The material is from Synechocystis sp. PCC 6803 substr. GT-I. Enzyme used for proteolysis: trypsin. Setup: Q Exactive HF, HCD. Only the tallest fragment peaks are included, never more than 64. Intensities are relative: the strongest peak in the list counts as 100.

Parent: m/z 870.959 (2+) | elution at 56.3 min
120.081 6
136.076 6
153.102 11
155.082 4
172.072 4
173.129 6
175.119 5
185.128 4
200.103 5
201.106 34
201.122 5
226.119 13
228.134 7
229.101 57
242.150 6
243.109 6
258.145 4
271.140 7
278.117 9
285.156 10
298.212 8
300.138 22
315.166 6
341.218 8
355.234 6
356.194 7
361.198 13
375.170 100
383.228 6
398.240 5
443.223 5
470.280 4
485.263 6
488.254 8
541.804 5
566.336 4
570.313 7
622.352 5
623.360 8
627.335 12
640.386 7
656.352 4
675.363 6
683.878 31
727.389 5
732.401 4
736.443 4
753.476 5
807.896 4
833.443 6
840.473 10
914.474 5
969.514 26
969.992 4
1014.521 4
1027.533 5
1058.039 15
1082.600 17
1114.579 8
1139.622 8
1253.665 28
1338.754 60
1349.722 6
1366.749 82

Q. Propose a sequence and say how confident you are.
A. GFRPPTALEIGNLPMAG
Reliability: near certain, 99%

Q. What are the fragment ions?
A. 120.081: immonium F; 172.072: internal-GN; 185.128: internal-AL; 201.106: internal-PM-CO; 228.134: internal-NL; 229.101: internal-PM; 278.117: y3; 285.156: internal-IGN; 300.138: internal-PMA; 361.198: b3; 375.170: y4; 383.228: internal-PTAL; 398.240: internal-IGNL; 485.263: b9++; 488.254: y5; 541.804: b10++; 570.313: b11++; 627.335: b12++; 656.352: b6; 675.363: b13-NH3++; 683.878: b13++; 727.389: b7; 732.401: b14++; 833.443: b16++; 840.473: b8; 969.514: b9; 1014.521: y10; 1082.600: b10; 1139.622: b11; 1253.665: b12; 1338.754: a13; 1349.722: b13-NH3; 1366.749: b13